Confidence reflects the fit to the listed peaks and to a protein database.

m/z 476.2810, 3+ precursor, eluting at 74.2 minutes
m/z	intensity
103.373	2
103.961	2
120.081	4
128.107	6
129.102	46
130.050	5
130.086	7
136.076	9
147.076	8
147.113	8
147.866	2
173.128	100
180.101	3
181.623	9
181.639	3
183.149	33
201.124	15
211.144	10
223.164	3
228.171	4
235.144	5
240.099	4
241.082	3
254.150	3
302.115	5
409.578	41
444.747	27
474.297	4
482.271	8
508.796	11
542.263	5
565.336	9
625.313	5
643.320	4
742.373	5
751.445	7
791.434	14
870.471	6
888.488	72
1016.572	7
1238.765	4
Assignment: SIPIKPPEFATVK
ID confidence: very strong, 99%
Elemental formula: C68H111N15O18; Calculated mass: 1425.8232 Da; Explained intensity: 79%; Bonds covered: 6 of 12; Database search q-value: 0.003; Observed mass: 1425.821 Da; Cleavage: one end was not made by the enzyme
Peak identities: immonium F (120.081), y1-H2O (129.102), y1-NH3 (130.086), y1 (147.113), a2 (173.128), IP-CO internal (183.149), b2 (201.124), IP internal (211.144), y2-H2O (228.171), y11+++ (409.578), y8++ (444.747), y9++ (508.796), PPEFA internal (542.263), y5 (565.336), y7 (791.434), y8-H2O (870.471), y8 (888.488), y9 (1016.572)

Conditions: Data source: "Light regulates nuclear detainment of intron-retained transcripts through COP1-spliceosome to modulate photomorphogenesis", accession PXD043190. The sample was obtained from Arabidopsis thaliana. Conditions of this sample: genotype: DCS1 overexpression (YFP tag); treatment: immunoprecipitation bait DCS1 (YFP tag). For digestion, trypsin was used. Acquisition details: instrument Orbitrap Fusion, fragmentation HCD.